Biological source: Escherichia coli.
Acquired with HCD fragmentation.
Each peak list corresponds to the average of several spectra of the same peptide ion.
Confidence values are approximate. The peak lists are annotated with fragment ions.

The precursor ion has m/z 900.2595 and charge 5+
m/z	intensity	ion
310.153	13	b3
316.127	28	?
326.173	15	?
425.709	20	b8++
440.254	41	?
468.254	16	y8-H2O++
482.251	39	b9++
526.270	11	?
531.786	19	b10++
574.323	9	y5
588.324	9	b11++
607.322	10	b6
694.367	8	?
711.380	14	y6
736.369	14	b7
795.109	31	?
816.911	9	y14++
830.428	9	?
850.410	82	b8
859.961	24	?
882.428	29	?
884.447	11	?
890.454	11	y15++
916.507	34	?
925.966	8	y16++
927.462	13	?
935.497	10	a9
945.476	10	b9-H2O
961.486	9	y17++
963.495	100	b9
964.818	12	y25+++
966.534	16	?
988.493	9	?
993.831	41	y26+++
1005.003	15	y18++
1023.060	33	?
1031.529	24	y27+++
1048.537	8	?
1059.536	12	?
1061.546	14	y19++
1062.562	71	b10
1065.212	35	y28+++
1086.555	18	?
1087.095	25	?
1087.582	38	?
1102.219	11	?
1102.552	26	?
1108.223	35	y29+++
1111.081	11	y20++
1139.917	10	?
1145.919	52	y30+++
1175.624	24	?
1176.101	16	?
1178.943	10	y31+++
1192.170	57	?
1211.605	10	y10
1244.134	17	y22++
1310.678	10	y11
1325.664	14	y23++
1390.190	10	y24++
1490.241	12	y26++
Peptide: ATHPTVENLVLETISLEYHEVLSAAFGHQVEENKHNALEK
How sure: 0.99
Mods: none
Molecular formula: C199H310N54O65
Intensity explained: 59%
Protein: Hydrogenase-2 small chain (hybO, P69741)
Order not shown by the fragments: A1-H3, P4-V6, H19-E20, G27-Q29, E31-K34, N36-K40